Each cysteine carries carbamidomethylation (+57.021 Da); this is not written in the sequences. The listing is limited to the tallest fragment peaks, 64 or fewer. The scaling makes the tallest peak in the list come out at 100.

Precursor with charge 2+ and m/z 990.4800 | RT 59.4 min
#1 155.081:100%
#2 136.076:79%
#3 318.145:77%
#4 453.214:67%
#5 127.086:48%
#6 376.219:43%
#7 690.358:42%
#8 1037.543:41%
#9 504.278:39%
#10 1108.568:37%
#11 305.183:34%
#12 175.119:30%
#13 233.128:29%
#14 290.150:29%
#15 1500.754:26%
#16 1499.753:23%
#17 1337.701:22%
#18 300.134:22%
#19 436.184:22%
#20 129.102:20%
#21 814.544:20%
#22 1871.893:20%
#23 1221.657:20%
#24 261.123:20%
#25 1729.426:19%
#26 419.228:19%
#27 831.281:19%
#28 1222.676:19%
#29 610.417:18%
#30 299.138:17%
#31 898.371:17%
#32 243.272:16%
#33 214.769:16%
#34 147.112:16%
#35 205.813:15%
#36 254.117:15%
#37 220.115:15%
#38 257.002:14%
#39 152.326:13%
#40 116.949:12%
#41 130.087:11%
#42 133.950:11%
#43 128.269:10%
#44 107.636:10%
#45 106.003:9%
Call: GPYYYDLASFLWQASAK
Estimated confidence: secure
PTMs: none | Error: -0.5 ppm | Cleavages seen: 10 of 16 | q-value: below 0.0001 | Measured neutral mass: 1978.945 Da | Stretches of unproven order: G1-P2, Y5-D6, L7-A8, S9-L11, S15-A16
Fragment matches: [(147.112, "y1"), (305.183, "y3"), (376.219, "y4"), (504.278, "y5"), (690.358, "y6"), (1037.543, "y9"), (1221.657, "y11"), (1499.753, "y13"), (155.081, "b2"), (318.145, "b3"), (129.102, "y1-H2O"), (130.087, "y1-NH3"), (300.134, "b3-H2O"), (127.086, "a2"), (290.150, "a3"), (233.128, "PY-CO internal"), (261.123, "PY internal"), (419.228, "LASF internal"), (136.076, "imm(Y)"), (1500.754, "y13 isotope")]

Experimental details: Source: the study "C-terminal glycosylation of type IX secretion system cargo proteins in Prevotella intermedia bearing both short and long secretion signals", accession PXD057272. Sampled organism(s): Prevotella intermedia ATCC 25611 = DSM 20706. Digestion protease: trypsin. Spectrometer: Orbitrap Fusion Lumos.